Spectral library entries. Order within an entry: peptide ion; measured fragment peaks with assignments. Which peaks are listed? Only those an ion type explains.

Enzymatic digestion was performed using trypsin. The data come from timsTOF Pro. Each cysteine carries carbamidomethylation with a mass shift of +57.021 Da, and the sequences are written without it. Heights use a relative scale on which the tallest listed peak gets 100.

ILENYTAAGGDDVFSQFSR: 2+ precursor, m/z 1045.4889
262.149: I = 6 y2
537.281: I = 4 y4
624.308: I = 14 y5
633.318: I = 2 b5
734.361: I = 8 b6
771.381: I = 23 y6
805.402: I = 6 b7
810.846: I = 3 y15^2
859.415: I = 4 b8-17
876.432: I = 15 b8
933.457: I = 3 b9
979.943: I = 2 y18-18^2
1036.499: I = 3 parent-18^2
1036.972: I = 16 parent-17^2
1157.505: I = 3 y10
1196.536: I = 3 y11-18
1214.537: I = 18 y11
1285.570: I = 20 y12
1319.596: I = 7 b13
1356.603: I = 2 y13
1449.653: I = 2 b14-17
1457.656: I = 5 y14
1458.659: I = 5 y14 13C
1553.723: I = 3 b15
1620.724: I = 5 y15
2089.977: I = 100 parent
Chance of being right: 0.99